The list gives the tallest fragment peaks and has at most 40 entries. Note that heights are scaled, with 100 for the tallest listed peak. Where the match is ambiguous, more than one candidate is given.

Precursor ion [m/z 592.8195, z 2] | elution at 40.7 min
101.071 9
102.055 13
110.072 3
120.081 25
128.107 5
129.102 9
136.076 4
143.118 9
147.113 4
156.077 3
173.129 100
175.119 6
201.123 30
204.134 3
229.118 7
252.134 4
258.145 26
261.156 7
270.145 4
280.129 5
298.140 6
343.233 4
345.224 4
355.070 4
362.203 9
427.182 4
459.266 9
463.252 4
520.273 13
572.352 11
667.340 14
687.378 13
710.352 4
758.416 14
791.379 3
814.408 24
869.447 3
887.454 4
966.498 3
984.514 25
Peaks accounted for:
mz,ion
147.113,y(1) +K
204.134,y(2) +G
261.156,y(3) +G
362.203,y(4) +T
463.252,y(5) +T
520.273,y(6) +G
667.340,y(7) +F
814.408,y(8) +F
984.514,y(10) +GI
201.123,b(2) +TV
258.145,b(3) +G
129.102,y(1)-H2O
966.498,y(10)-H2O
173.129,a(2)
120.081,imm. F
Top hit: TVGIFFGTTGGK - 99%
Monoisotopic mass: 1183.6237 Da; Error: +0.6 ppm; Backbone bonds with an ion: 10 of 11; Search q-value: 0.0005; Precursor neutral mass: 1183.624 Da; Residues the ladder does not order: T1-V2

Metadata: The proteins had been digested by trypsin. Instrument used: Q Exactive HF. Fragmentation used: HCD.